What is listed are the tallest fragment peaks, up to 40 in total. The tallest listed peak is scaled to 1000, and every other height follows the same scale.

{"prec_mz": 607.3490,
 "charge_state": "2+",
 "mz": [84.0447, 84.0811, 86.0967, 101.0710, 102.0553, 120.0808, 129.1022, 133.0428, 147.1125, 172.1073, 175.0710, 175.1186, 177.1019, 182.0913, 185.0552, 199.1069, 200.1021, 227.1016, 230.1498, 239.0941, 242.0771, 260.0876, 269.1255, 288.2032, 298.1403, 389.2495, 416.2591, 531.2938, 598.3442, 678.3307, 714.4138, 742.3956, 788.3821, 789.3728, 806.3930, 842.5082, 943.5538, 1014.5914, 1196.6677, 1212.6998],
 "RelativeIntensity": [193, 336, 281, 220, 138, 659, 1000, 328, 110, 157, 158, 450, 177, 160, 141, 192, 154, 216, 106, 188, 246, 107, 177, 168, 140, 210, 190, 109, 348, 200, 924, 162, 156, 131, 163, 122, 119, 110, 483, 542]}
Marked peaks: Q-NH3 immonium = 84.0447; K-NH3 immonium = 84.0811; L/I immonium = 86.0967; a1+ = 101.0710; a2+ = 172.1073; y1+ = 175.1186; b2-H2O+ = 182.0913; b2+ = 200.1021; y3+ = 389.2495; p-H2O++ = 598.3442; y6+ = 714.4138; y7+ = 842.5082; y8+ = 943.5538; y9+ = 1014.5914
Candidate peptides: {"QAATKPLDLTR": "99%"}
Precursor error: +0.7 ppm | Bonds covered: 6 of 10 | Order not fixed by the main ion series: Q1-A2, P6-D8, L9-T10

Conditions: Organism: Homo sapiens. Conditions of this sample: material: cerebrospinal fluid. Protease for the digest: trypsin. Measurements were performed with Q Exactive as the instrument. Where isotope peaks gave a fragment's charge, it was converted to its singly charged m/z.